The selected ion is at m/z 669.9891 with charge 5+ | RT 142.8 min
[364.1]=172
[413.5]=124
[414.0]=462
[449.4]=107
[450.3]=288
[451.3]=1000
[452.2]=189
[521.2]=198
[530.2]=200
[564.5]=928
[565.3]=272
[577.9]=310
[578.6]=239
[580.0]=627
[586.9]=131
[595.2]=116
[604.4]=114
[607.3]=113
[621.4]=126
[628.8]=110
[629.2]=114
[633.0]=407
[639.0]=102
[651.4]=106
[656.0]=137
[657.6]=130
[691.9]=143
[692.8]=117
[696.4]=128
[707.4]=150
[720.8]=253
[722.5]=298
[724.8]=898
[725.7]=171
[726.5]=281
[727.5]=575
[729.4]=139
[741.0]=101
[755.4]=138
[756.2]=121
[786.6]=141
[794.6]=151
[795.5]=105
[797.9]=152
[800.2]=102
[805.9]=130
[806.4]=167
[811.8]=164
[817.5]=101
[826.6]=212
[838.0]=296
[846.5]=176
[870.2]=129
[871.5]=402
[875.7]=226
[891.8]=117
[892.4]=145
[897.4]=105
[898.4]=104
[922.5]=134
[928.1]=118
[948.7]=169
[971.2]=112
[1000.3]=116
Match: (+304.21)-VPILVAQEGDSLQQLNDSSVIISALK(+304.21), 90%
Mods: a TMTpro tag on the N-terminus and a TMTpro tag on K26
Chemical formula: C136[13C]14H255N33[15N]4O47
Theoretical neutral mass: 3344.9052 Da
Share of listed intensity explained: 33%
Bond coverage: 7 of 25
Neutral mass: 3344.909 Da
Annotation:
b5 2+: 414.0
y1: 451.3
y1 isotope: 452.2
y2: 564.5
y2 isotope: 565.3
b8 2+: 577.9
y4: 722.5
b4: 727.5
b5: 826.6
y13 2+: 846.5
y6 or b15 2+: 948.7

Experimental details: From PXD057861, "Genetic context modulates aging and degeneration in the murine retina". Species sampled: Mus musculus. Sample conditions: material: retina; mixed conditions: nine mouse strains at 4, 12 and 18 months, both sexes, plus pooled carrier channel. Cleaved with trypsin. The mass spectrometer used was Orbitrap Eclipse, with CID as the fragmentation method. Fragment tolerance: 0.5 m/z.